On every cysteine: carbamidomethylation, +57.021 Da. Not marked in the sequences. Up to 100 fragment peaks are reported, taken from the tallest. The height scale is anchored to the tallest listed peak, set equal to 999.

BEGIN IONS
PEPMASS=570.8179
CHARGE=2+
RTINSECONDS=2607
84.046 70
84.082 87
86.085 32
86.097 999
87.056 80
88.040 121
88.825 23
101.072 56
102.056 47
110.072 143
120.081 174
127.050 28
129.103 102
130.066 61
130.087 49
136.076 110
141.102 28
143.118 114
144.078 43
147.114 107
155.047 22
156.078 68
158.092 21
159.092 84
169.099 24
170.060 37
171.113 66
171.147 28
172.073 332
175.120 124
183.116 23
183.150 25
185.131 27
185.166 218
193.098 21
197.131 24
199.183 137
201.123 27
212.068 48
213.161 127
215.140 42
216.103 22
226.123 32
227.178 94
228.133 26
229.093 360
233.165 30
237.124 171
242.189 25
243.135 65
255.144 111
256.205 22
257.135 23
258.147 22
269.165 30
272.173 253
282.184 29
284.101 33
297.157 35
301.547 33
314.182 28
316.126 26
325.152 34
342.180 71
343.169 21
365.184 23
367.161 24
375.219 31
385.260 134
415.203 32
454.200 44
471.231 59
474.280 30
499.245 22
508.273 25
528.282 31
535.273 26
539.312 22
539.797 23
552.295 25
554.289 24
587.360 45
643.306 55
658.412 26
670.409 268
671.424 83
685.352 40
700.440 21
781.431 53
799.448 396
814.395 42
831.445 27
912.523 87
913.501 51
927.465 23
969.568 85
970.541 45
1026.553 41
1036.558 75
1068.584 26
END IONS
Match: NGGLEVWLPR - secure
Molecular formula: C52H81N15O14; Precursor mass error: +11.0 ppm; Matched intensity: 54%; Bond coverage: 7 of 9; Measured neutral mass: 1139.621 Da
Peak identities:
175.120  y1 +R
272.173  y2 +P
385.260  y3 +L
670.409  y5 +VW
799.448  y6 +E
912.523  y7 +L
969.568  y8 +G
172.073  b2 +NG
229.093  b3 +G
342.180  b4 +L
471.231  b5 +E
158.092  y1-NH3
255.144  y2-NH3
781.431  y6-H2O
155.047  b2-NH3
212.068  b3-NH3
325.152  b4-NH3
454.200  b5-NH3
87.056  a1
144.078  a2
314.182  a4
143.118  int. GL-CO
171.113  int. GL
215.140  int. LE-CO
243.135  int. LE
528.282  int. LEVW
84.046  imm(E-H2O)
86.097  imm(L/I)
102.056  imm(E)
159.092  imm(W)

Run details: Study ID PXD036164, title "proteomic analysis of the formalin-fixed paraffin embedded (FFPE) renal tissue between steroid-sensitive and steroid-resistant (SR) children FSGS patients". Source organism: Homo sapiens. Sample conditions: material: kidney biopsy, formalin-fixed paraffin-embedded; clinical group: focal segmental glomerulosclerosis (children). The peptides result from digestion with trypsin. The fragmentation method was HCD, and the measurements were made on Q Exactive HF.